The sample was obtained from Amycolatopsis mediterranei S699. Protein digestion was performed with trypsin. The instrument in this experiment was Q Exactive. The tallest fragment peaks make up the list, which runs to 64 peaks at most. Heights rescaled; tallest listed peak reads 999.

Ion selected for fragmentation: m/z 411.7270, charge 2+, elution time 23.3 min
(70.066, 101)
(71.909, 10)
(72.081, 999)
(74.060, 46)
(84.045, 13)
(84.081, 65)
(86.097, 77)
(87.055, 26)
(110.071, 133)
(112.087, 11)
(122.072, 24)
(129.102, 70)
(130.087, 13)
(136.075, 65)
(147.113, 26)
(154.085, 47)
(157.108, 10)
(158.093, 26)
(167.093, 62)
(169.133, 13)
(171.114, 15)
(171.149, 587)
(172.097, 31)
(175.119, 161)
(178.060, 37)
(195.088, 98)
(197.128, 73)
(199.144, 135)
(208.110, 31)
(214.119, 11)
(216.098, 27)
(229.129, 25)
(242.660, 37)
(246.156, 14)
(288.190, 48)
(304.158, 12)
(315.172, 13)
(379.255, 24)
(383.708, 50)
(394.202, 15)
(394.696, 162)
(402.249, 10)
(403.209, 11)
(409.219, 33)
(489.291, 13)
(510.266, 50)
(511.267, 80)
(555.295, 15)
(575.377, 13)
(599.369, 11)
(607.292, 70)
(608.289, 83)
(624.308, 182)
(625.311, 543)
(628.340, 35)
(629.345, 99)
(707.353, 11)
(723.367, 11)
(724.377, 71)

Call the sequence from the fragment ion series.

The precursor's neutral mass is 821.439 Da, given m/z 411.7270 and charge 2+.

y series, C-terminal end first, starting from the mass of water plus a proton (19.018):
y1 175.119: +156.101 = R
y2 246.156: +71.037 = A
y3 409.219: +163.063 = Y
y4 510.266: +101.047 = T
y5 624.308: +114.042 = N
Gap between the last y ion and the whole peptide (MH+): 198.14 = possibly V + V

What the steps support is <gap 198.14>NTYAR; they leave the rest open.

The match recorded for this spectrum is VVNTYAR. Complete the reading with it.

- VV: calculated 198.137, observed 198.14
The whole peptide comes to 821.440 Da, against 821.439 measured.

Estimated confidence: confident, 99%
Fragment ions: 72.08 [immonium V], 74.06 [immonium T], 87.06 [immonium N], 112.09 [immonium R-NH3], 136.08 [immonium Y], 157.11 [y1-H2O], 158.09 [y1-NH3], 171.15 [a2], 175.12 [y1], 199.14 [b2], 214.12 [internal VN], 216.10 [internal NT], 229.13 [y2-NH3], 246.16 [y2], 403.21 [precursor-NH3++], 409.22 [y3], 510.27 [y4], 624.31 [y5]